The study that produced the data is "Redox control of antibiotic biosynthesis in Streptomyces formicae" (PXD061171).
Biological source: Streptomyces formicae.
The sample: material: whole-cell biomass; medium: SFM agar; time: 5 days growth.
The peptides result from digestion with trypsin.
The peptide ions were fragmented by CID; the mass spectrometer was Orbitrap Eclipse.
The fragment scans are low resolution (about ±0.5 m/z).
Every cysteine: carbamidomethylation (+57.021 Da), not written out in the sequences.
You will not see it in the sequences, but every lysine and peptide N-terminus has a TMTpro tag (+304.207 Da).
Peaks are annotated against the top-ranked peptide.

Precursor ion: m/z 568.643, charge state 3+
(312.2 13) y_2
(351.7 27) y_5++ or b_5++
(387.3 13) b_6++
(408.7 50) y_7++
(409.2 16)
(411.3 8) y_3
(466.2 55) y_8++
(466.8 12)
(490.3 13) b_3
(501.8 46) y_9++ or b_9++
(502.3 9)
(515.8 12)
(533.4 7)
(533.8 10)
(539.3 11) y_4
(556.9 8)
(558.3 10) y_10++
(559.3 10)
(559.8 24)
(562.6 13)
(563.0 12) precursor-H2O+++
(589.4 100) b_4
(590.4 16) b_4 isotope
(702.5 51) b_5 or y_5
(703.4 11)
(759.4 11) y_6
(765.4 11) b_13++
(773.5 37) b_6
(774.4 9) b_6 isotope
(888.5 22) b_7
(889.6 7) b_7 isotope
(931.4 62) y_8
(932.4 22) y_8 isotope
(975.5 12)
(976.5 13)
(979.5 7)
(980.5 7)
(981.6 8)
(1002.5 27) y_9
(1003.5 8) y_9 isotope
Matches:
1. AGGVLAN[Deamidated]GGYQVHR (confidence 95%)
Modified residues: deamidation on N7
Elemental formula: C68[13C]7H119N21[15N]2O22
Intensity explained: 78%
Backbone bonds with an ion: 10 of 13
Protein: Putative oxidoreductase (KY5_7111, A0A291QK86)
Residues whose order the peaks leave open: A1-G3, G9-Y10